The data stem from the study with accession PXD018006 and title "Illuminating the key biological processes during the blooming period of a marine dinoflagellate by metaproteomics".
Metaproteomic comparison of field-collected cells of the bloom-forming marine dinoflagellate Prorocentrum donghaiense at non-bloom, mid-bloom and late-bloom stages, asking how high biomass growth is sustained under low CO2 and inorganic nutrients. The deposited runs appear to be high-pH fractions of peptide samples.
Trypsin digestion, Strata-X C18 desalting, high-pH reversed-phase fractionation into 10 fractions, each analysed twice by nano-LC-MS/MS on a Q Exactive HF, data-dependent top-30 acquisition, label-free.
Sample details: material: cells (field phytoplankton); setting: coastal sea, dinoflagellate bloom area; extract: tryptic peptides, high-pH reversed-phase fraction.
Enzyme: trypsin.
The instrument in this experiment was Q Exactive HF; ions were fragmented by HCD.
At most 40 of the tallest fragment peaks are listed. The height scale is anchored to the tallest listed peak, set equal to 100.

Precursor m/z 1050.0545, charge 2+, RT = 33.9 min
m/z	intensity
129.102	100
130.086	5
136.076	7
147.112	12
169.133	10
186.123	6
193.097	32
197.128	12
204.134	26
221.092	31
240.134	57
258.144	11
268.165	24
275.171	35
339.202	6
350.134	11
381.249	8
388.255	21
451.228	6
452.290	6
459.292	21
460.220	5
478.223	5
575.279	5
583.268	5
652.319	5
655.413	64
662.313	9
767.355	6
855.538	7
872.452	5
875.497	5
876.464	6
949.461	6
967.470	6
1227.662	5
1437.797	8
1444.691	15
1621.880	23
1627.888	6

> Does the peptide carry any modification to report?
No, there is none to report.

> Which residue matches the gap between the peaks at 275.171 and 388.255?
Taking the difference yields 113.084, in agreement with leucine or isoleucine (L/I), residue mass 113.084.

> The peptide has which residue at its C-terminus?
That is lysine (K).

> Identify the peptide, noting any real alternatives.
  GYEKPSPIQEDSIPVALAGK, very high

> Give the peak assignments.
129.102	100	y1-18
130.086	5	y1-17
136.076	7	Y immonium
147.112	12	y1
169.133	10	int(PV-28)
186.123	6	y2-18
193.097	32	a2
197.128	12	int(PV)
204.134	26	y2
221.092	31	b2
240.134	57	?
258.144	11	y3-17
268.165	24	int(PVA)
275.171	35	y3
339.202	6	int(PIQ)
350.134	11	b3
381.249	8	int(IPVA)
388.255	21	y4
451.228	6	?
452.290	6	?
459.292	21	y5
460.220	5	b4-18
478.223	5	?
575.279	5	b5
583.268	5	int(PIQED)
652.319	5	?
655.413	64	y7
662.313	9	b6
767.355	6	?
855.538	7	?
872.452	5	b8
875.497	5	y17^2
876.464	6	?
949.461	6	?
967.470	6	?
1227.662	5	y12
1437.797	8	y14
1444.691	15	b13
1621.880	23	y16
1627.888	6	?